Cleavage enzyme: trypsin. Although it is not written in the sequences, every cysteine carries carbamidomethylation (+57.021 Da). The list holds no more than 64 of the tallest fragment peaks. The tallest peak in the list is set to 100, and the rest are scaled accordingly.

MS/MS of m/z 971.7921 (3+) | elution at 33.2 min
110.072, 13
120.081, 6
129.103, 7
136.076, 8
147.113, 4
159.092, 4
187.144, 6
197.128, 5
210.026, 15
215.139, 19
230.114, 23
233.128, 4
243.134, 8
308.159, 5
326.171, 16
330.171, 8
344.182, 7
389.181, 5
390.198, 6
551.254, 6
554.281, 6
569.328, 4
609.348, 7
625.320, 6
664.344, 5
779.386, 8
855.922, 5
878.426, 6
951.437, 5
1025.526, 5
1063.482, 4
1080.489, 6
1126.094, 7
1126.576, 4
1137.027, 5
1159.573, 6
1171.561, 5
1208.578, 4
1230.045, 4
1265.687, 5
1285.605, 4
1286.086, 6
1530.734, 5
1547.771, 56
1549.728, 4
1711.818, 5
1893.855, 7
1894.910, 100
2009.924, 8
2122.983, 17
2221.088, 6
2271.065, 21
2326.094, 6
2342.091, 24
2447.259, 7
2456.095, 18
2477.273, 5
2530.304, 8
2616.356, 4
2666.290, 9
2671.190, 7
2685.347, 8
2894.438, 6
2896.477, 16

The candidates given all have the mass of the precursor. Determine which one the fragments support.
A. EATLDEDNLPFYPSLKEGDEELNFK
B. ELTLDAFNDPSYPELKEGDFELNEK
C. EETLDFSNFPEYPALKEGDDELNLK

Select B (ELTLDAFNDPSYPELKEGDFELNEK).

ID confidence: very strong
Peaks accounted for: 120.081 [Imm-F] | 129.103 [y1-H2O] | 136.076 [Imm-Y] | 147.113 [y1] | 215.139 [a2] | 243.134 [b2] | 326.171 [b3-H2O] | 344.182 [b3] | 390.198 [y3] | 554.281 [b5-H2O] | 625.320 [b6-H2O] | 779.386 [y6] | 855.922 [y14++] | 951.437 [y8] | 1080.489 [y9] | 1171.561 [y20++] | 1208.578 [y10] | 1285.605 [y22++] | 1530.734 [y13-NH3] | 1547.771 [y13] | 1894.910 [y16] | 2009.924 [y17] | 2271.065 [y19] | 2342.091 [y20]